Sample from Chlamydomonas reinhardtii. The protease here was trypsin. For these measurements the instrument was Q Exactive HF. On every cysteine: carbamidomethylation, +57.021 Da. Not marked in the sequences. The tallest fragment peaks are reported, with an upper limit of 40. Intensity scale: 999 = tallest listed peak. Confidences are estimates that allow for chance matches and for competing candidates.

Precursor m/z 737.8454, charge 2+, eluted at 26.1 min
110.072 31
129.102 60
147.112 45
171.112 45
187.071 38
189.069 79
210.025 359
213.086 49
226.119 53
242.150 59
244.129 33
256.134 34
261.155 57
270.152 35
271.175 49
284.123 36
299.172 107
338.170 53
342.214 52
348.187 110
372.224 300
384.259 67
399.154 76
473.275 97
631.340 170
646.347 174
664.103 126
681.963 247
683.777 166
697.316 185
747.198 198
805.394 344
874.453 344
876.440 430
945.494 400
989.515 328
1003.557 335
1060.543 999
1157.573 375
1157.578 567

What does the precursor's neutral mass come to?
(m/z − 1.00728) × 2 = 1473.676 Da.

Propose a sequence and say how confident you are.
#1 MGEPDADLNALSNK - very high, 99%

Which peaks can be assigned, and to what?
129.102 y1-H2O; 147.112 y1; 189.069 b2; 244.129 y2-NH3; 261.155 y2; 284.123 GEP internal; 348.187 y3; 646.347 y6; 874.453 y8; 945.494 y9; 1157.578 y11
Likely interfering peptide: LGAGLALASSSATPGAK, 2+, precursor 736.41. Ions: 171.112 b2; 242.150 b3; 299.172 b4; 372.224 y4; 631.340 y7; 876.440 y10